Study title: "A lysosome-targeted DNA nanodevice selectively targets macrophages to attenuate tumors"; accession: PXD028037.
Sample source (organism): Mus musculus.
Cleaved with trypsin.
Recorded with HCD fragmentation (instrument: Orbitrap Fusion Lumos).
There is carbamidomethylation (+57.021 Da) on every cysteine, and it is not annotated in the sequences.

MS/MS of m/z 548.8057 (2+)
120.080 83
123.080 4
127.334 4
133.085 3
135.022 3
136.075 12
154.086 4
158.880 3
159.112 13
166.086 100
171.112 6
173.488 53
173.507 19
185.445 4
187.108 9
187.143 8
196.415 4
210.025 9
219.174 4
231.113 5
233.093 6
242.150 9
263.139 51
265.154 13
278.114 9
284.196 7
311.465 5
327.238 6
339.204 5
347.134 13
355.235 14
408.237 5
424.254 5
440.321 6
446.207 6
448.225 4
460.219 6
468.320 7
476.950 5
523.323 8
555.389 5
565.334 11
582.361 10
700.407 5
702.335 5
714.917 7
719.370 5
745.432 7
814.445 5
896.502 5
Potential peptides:
1) LGLALNYSVF [confident]
Monoisotopic mass: 1095.5964 Da
Error: +0.4 ppm
Share of listed intensity explained: 54%
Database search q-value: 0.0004
Taxon: Mus musculus
Neutral mass: 1095.597 Da
Specificity: one end was not made by the enzyme
Stretches of unproven order: L1-G2
Fragment matches:
166.086: y1
265.154: y2
171.112: b2
284.196: b3
355.235: b4
468.320: b5
582.361: b6
745.432: b7
565.334: b6-NH3
814.445: b8-H2O
327.238: a4
440.321: a5
159.112: SV-CO internal
187.108: SV internal
242.150: GLA internal
278.114: NY internal
120.080: imm. F
136.075: imm. Y